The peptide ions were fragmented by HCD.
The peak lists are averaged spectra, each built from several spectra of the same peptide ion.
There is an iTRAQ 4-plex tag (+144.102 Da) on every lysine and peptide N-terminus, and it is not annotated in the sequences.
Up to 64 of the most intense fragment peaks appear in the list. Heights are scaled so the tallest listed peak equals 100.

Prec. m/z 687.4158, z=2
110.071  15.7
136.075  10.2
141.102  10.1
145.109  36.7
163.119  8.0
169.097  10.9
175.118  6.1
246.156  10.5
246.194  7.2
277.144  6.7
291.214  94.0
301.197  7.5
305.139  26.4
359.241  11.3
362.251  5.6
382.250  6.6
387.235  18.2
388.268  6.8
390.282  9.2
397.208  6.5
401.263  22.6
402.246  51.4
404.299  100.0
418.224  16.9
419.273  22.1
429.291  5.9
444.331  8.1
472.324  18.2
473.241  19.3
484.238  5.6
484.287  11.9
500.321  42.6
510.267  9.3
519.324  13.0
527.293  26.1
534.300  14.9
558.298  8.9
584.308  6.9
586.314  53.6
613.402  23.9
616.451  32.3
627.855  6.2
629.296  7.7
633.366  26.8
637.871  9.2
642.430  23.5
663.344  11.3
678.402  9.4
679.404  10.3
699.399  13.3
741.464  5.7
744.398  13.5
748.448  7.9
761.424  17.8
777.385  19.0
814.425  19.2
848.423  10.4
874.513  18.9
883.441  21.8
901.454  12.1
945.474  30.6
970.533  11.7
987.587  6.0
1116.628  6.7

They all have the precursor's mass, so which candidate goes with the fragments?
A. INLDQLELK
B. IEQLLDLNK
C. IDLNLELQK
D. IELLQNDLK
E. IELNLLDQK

Pick D, IELLQNDLK.

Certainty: firm
Peak assignments:
291.214 y1
404.299 y2
519.324 y3
633.366 y4
761.424 y5
874.513 y6
987.587 y7
1116.628 y8
387.235 b2
500.321 b3
613.402 b4
741.464 b5
970.533 b7
744.398 y5-17
359.241 a2
472.324 a3
678.402 prec-18^2
145.109 whole tag